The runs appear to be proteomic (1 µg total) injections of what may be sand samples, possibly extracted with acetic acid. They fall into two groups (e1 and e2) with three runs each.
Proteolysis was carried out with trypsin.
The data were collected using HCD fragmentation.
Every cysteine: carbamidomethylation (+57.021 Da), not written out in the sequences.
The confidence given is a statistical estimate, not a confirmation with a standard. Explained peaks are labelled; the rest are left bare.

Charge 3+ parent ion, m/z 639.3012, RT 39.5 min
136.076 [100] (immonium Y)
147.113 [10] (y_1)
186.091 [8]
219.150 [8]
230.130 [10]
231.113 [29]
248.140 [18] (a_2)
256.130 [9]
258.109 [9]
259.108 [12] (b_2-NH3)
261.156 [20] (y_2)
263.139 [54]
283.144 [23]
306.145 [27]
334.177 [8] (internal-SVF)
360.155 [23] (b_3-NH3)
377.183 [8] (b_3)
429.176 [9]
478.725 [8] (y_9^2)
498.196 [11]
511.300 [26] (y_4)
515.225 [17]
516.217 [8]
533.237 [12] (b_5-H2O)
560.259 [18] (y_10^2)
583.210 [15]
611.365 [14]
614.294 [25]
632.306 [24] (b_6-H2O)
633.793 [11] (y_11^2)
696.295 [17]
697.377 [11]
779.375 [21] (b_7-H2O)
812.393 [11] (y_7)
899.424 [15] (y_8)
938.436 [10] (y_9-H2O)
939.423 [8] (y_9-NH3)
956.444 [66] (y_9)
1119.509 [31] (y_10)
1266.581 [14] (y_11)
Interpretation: QFTSSVFYGSDADHINK (confident)
Modified residues: none
Monoisotopic mass: 1914.8748 Da
Explained intensity: 61%
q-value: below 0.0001
Residues the ladder does not order: Q1-T3, S4-V6, D11-D13, H14-I15